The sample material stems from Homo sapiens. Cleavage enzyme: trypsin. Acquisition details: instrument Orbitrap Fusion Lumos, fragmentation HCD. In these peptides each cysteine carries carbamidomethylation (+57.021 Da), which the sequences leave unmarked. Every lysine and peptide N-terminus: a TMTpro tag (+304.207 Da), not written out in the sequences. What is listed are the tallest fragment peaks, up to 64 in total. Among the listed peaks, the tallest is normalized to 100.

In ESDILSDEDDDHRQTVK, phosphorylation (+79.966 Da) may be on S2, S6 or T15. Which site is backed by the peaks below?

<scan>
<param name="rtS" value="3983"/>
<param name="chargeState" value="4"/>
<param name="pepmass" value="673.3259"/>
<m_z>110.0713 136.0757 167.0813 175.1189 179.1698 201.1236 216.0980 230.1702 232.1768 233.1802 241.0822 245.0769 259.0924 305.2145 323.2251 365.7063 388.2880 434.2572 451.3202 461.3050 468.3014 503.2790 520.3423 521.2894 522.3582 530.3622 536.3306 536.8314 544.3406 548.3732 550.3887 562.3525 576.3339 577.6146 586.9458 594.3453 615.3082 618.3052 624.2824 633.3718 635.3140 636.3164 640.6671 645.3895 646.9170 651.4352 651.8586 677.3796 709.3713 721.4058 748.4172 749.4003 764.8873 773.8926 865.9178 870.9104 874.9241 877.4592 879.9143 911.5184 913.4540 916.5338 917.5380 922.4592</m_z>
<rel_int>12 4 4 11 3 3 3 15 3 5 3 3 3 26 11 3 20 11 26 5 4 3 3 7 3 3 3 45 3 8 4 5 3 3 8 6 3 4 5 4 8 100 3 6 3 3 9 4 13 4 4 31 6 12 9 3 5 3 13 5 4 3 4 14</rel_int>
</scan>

The modification lies on S6, hence ESDILS[+79.9663]DEDDDHRQTVK. Modification at S6 explains b(2) at 521.2894, b(3) at 636.3164 and b(4) at 749.4003; modification at S2 does not. Looking at y(6)++ at 536.8314, y(9)++ at 709.3713 and y(10)++ at 773.8926, the match is with S6, not with T15.

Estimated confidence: 99%
Explained peaks: b(3) at 636.3164; y(6)++ at 536.8314; b(4) at 749.4003; whole tag at 305.2145; y(1) at 451.3202; y(13)-H3PO4++ at 922.4592; y(9)++ at 709.3713; imm. H at 110.0713; y(10)++ at 773.8926; b(1) at 434.2572; y(8)++ at 651.8586; y(12)-H3PO4++ at 865.9178; b(2) at 521.2894; y(7)++ at 594.3453; y(10)-H2O++ at 764.8873; b(3)-H2O at 618.3052; y(5)++ at 468.3014; y(2) at 550.3887; a(4) at 721.4058; b(2)-H2O at 503.2790; y(3) at 651.4352; internal TV at 201.1236; internal DE at 245.0769